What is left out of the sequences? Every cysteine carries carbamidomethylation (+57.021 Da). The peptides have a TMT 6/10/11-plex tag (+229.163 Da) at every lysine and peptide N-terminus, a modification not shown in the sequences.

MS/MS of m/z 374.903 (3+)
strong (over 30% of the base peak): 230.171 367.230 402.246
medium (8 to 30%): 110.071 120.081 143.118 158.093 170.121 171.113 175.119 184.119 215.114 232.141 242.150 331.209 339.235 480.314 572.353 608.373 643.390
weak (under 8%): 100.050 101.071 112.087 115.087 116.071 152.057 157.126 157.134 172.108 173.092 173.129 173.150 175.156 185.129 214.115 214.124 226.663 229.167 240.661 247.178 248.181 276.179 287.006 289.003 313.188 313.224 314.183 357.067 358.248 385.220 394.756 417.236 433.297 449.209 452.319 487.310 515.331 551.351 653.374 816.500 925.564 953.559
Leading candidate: HLAGLAVGR
Match probability: 99%
Modified residues: only the fixed ones; Theoretical neutral mass: 1121.6872 Da; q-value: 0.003
Peak assignments:
110.071,imm(H)
112.087,imm(R-NH3)
143.118,internal-GL-CO
157.134,internal-LA-CO
158.093,y1-NH3
171.113,internal-GL
175.119,y1
184.119,b1++
185.129,internal-LA
215.114,y2-NH3
230.171,tag ion
232.141,y2
240.661,b2++
242.150,internal-LAG
276.179,b3++
313.188,internal-AGLA
314.183,y3-NH3
331.209,y3
339.235,a1
367.230,b1
385.220,y4-NH3
402.246,y4
452.319,a2
480.314,b2
515.331,y5
551.351,b3
572.353,y6
608.373,b4
643.390,y7

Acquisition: The sample was prepared from Homo sapiens. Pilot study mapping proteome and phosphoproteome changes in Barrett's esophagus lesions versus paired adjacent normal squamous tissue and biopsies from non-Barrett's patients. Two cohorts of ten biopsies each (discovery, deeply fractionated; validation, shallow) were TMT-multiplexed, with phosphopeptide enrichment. Recorded for this sample: material: esophageal biopsy; multiplexed: Barrett's esophagus, paired adjacent normal and non-Barrett's control biopsies. The digest was prepared with trypsin. Acquisition was done on Q Exactive HF-X. Multiply charged fragments may be listed at their singly charged m/z, since the data were charge-deconvoluted.